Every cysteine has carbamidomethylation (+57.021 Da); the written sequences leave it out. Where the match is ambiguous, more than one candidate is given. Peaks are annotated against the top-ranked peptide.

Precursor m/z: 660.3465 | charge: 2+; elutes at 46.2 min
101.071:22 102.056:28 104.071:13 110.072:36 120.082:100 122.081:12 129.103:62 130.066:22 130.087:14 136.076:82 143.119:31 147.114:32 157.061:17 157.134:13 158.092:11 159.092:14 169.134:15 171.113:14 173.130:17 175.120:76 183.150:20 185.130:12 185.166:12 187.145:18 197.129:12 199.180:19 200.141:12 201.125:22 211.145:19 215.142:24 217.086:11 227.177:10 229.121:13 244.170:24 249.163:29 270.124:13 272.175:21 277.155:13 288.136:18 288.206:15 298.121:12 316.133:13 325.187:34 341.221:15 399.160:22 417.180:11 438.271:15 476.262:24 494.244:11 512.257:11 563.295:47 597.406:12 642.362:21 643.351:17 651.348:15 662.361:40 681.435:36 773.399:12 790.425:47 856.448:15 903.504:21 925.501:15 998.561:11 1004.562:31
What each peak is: y1 +R = 175.120, y4 +PFG = 476.262, y5 +S = 563.295, y6 +V = 662.361, y7 +Q = 790.425, y8 +L = 903.504, y9 +T = 1004.562, b2 +EW = 316.133, b3 +T = 417.180, y1-17 = 158.092, y7-17 = 773.399, b2-18 = 298.121, b3-18 = 399.160, b4-18 = 512.257, a1 = 102.056, a2 = 288.136, p-18(2+) = 651.348, int LQV = 341.221, immonium Q = 101.071, immonium F = 120.082, immonium W = 159.092
Leading candidate: EWTLQVSPFGR - 99%
Modified residues: none; Molecular formula: C61H90N16O17; Monoisotopic mass: 1318.6670 Da; Explained intensity: 40%; Species: Homo sapiens; Precursor neutral mass: 1318.678 Da; Order not fixed by the main ion series: E1-W2, P8-G10

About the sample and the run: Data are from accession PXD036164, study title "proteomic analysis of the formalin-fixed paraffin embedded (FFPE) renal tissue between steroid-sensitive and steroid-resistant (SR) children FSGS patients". The sample was sourced from Homo sapiens. Conditions of this sample: material: kidney biopsy, formalin-fixed paraffin-embedded; clinical group: focal segmental glomerulosclerosis (children). For digestion, trypsin was used. Peptides were fragmented with HCD and the spectra were recorded on Q Exactive HF.